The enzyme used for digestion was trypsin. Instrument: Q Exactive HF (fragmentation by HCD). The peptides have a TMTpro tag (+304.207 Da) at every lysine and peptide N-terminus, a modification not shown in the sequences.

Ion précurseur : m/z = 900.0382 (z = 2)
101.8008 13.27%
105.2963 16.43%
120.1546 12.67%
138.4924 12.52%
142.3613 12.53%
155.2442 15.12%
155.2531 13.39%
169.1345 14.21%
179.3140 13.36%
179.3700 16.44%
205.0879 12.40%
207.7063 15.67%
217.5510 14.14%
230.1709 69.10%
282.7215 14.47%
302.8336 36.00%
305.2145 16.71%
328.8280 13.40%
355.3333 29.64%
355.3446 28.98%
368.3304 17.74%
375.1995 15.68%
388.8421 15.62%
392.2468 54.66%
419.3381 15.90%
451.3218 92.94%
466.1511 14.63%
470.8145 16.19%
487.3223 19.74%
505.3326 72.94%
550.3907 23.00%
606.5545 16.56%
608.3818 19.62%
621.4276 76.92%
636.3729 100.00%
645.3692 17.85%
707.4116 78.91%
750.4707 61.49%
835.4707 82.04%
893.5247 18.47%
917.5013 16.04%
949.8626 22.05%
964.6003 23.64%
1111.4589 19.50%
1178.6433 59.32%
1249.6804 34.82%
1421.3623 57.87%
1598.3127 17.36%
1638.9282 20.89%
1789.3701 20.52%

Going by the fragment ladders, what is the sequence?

Precursor record: m/z 900.0382 | charge 2+ | neutral mass 1798.062 Da.

y series from the C-terminal end, starting value H2O + H+ (19.018):
y1 451.3218: +432.3040 = K(+304.21)
y2 550.3907: +99.0689 = V
y3 621.4276: +71.0369 = A
y4 750.4707: +129.0431 = E
y6 964.6003: +214.1296 = a gap consistent with L/I + T
From the end of the y ladder to the whole peptide (MH+): 834.47 = a gap, left open

Starting from a proton (1.007), the b series reads from the N-terminus:
b1 392.2468: +391.2395 = S with the terminal +304.21
b2 505.3326: +113.0858 = L/I
b3 636.3729: +131.0403 = M
b4 707.4116: +71.0387 = A
b5 835.4707: +128.0591 = Q
b ion 1178.6433: +343.1726 = a gap, left open
b ion 1249.6804: +71.0371 = A
What is left from the last b ion to MH+ less water: 531.38 = a gap consistent with K(+304.21) + V

So far the sequence reads SLMAQ<214.1296>EAVK, with masses in place of the unread parts. Each L may be isoleucine.

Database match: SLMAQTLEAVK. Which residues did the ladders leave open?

214.1296 Da is TL, whose residues add up to 214.132.
Whole peptide: calculated 1798.052 Da, measured 1798.062.

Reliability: 0.99
Peak assignments: y1 (451.3218) | y2 (550.3907) | y3 (621.4276) | y4 (750.4707) | y6 (964.6003) | b1 (392.2468) | b2 (505.3326) | b3 (636.3729) | b4 (707.4116) | b5 (835.4707) | b8 (1178.6433) | b9 (1249.6804) | b2-H2O (487.3223) | a3 (608.3818) | intact tag (305.2145)